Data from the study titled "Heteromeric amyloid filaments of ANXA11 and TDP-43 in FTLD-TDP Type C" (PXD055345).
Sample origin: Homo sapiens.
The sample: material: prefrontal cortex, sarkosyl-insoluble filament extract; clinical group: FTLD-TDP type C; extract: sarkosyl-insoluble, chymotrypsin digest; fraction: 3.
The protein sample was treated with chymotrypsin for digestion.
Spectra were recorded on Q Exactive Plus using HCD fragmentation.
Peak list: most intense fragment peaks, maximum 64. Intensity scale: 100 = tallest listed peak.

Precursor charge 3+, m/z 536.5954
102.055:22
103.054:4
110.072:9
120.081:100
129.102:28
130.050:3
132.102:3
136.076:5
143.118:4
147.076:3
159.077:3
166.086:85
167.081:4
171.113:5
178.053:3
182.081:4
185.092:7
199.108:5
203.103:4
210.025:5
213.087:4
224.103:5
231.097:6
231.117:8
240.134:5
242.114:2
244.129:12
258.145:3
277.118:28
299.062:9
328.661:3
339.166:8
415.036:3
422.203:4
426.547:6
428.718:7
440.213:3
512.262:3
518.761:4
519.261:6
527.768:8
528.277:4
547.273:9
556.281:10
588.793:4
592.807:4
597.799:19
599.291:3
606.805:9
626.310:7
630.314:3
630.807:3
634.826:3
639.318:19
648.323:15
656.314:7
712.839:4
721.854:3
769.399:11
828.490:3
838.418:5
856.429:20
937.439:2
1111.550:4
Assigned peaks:
mz,ion
166.09,y1 +F
258.15,b2 +KE
519.26,b5 +GFG
656.31,b6 +H
328.66,b6²⁺
769.40,b7 +L
856.43,b8 +S
428.72,b8²⁺
527.77,b10²⁺ +PT
1111.55,b11 +G
556.28,b11²⁺
606.81,b12²⁺ +T
721.85,b14²⁺ +TE
277.12,y2-H2O
240.13,b2-H2O
838.42,b8-H2O
518.76,b10-H2O²⁺
547.27,b11-H2O²⁺
597.80,b12-H2O²⁺
648.32,b13-H2O²⁺
712.84,b14-H2O²⁺
159.08,TG internal
167.08,SP-H2O internal
171.11,PT-CO internal
185.09,SP internal
199.11,PT internal
203.10,TT internal
213.09,TE-H2O internal
231.10,TE internal
102.06,immonium E
110.07,immonium H
120.08,immonium F
Candidate sequences: {"KEGFGHLSPTGTTEF": "99%"}
Elemental formula: C72H106N18O24; Calculated monoisotopic mass: 1606.7627 Da; Error: +1.0 ppm; Share of listed intensity explained: 70%; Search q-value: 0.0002; From protein: Fibrinogen gamma chain (FGG, P02679); Position in protein: 238-252; Taxon: Homo sapiens; Measured neutral mass: 1606.764 Da